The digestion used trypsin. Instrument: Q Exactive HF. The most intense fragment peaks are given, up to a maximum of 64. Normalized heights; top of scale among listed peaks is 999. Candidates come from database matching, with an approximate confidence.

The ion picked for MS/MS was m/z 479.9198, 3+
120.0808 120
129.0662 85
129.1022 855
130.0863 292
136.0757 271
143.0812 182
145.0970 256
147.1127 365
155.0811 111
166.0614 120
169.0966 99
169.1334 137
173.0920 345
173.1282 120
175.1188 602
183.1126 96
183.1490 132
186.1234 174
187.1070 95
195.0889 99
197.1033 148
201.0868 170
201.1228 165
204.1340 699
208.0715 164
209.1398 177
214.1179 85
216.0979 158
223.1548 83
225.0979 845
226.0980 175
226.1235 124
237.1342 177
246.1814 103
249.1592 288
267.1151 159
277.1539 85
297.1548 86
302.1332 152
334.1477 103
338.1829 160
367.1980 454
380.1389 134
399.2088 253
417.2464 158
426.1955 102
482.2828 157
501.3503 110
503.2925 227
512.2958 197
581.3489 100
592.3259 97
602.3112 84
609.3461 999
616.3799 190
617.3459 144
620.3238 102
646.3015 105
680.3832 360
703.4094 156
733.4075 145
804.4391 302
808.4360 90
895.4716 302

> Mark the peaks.
175.1188 is y1 | 399.2088 is y3 | 512.2958 is y4 | 609.3461 is y5 | 680.3832 is y6 | 808.4360 is y7 | 895.4716 is y8 | 143.0812 is b2 | 297.1548 is b4-H2O | 426.1955 is b5-H2O | 302.1332 is TAE internal | 338.1829 is LSH internal

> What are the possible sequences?
AATAEVSQAPLSHR
Certainty: 99%
Competing matches: nothing close

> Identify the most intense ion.
The peak at m/z 609.3461 comes from y5, that is, the last 5 residues (PLSHR), charge 1+.

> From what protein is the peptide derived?
Dihydrolipoyllysine-residue succinyltransferase component of 2-oxoglutarate dehydrogenase complex (sucB, B4ESR0, Proteus mirabilis), residues 158 to 171.

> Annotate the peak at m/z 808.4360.
The ion observed at m/z 808.4360 is y7. It represents the last 7 residues (QAPLSHR), charge 1+.